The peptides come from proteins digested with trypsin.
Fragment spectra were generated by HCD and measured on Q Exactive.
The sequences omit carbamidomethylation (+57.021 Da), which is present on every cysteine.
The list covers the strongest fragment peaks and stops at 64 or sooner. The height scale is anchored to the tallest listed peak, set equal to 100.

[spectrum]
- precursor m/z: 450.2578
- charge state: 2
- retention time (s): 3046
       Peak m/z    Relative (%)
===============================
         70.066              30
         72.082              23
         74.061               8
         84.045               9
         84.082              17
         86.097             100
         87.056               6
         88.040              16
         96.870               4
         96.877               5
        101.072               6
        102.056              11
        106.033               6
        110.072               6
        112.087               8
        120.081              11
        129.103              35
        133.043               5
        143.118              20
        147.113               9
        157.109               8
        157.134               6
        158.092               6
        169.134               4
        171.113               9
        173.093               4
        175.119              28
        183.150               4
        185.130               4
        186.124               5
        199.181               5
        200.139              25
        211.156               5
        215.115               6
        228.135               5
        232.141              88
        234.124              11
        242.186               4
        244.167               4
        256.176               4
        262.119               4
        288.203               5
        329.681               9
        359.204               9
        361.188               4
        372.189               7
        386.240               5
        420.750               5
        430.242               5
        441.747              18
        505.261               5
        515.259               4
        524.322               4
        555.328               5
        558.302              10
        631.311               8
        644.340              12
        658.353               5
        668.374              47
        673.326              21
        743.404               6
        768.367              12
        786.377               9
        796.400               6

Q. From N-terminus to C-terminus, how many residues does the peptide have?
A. The peptide is 8 residues long.

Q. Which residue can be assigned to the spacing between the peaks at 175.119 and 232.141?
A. For a gap of 57.022, the match is glycine (G), with residue mass 57.021.

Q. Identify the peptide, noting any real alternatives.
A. RVPLSDGR
Estimated probability: 90%

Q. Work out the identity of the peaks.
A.
175.12: y1
232.14: y2
644.34: y6
743.40: y7
256.18: b2
668.37: b6
157.11: y1-H2O
158.09: y1-NH3
215.12: y2-NH3
441.75: precursor-NH3 2+
70.07: immonium P
72.08: immonium V
86.10: immonium L/I
88.04: immonium D
112.09: immonium R-NH3

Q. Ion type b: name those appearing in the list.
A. b2 and b6.

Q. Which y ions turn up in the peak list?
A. y1, y2, y6 and y7.